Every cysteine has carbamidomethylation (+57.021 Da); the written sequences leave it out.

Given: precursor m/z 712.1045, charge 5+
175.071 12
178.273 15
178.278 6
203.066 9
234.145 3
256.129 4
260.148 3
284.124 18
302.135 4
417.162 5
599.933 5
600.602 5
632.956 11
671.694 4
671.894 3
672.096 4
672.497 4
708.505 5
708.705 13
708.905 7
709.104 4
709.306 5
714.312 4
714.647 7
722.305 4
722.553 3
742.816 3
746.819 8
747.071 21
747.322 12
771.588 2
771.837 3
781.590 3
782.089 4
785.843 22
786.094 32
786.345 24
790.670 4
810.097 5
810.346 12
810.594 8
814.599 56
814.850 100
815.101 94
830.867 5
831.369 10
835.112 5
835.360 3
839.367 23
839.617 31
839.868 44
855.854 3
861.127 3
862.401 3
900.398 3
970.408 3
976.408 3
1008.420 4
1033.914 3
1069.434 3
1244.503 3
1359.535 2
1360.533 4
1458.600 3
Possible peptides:
1. DSVDGVVRDEDNDEDVHNNGDAAANANNDRESK | 0.90
Chemical formula: C137H214N48O64
Precursor error: -3.0 ppm
Explained intensity: 20%
Bonds covered: 11 of 32
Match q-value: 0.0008
From protein: Anaphase-promoting complex subunit CDC16 (CDC16, P09798)
Neutral mass: 3555.486 Da
Residues the ladder does not order: D1-S2, G5-D11, N12-D13, E14-D15, N18-A26, N27-D29, R30-E31, S32-K33
Fragment ions:
175.071	a(2)
203.066	b(2)
234.145	y(2)
260.148	y(4)^2+
284.124	b(3)-H2O
302.135	b(3)
417.162	b(4)
599.933	y(17)^3+
632.956	y(18)^3+
671.694	y(31)^5+
671.894	y(31)^5+ iso1
672.096	y(31)^5+ iso2
708.505	precursor-H2O^5+
708.705	precursor-NH3^5+
708.905	precursor-NH3^5+ iso1
709.104	precursor-NH3^5+ iso2
709.306	precursor-NH3^5+ iso3
714.312	y(20)^3+
714.647	y(20)^3+ iso1
790.670	y(22)^3+
830.867	y(16)^2+
831.369	y(16)^2+ iso1
862.401	y(7)

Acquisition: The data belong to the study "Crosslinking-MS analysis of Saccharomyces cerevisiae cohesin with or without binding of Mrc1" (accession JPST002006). The biological material was derived from Saccharomyces cerevisiae. The protease used was trypsin. Measurements were performed with Orbitrap Fusion Lumos as the instrument.